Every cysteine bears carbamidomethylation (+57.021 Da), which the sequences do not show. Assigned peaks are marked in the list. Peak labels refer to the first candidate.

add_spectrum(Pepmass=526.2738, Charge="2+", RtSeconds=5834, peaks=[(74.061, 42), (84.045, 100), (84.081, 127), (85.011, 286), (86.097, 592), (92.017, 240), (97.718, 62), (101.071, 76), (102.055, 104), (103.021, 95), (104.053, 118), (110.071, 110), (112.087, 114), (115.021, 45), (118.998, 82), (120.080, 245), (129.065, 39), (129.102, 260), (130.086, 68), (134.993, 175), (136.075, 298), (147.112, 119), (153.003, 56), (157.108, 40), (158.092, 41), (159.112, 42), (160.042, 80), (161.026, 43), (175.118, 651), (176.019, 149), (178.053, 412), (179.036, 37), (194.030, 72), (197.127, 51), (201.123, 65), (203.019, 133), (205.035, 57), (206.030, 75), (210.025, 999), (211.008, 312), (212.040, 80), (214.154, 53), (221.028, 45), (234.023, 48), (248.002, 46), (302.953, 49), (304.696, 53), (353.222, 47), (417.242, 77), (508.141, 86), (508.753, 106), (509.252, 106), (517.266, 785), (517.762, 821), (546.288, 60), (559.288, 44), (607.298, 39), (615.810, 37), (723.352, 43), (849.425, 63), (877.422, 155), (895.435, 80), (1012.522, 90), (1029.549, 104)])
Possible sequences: no peptide assigned
Precursor neutral mass: 1050.533 Da

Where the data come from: Species listed for the study: Homo sapiens and Mus musculus. Digestion of the proteins employed trypsin. Spectra from Q Exactive.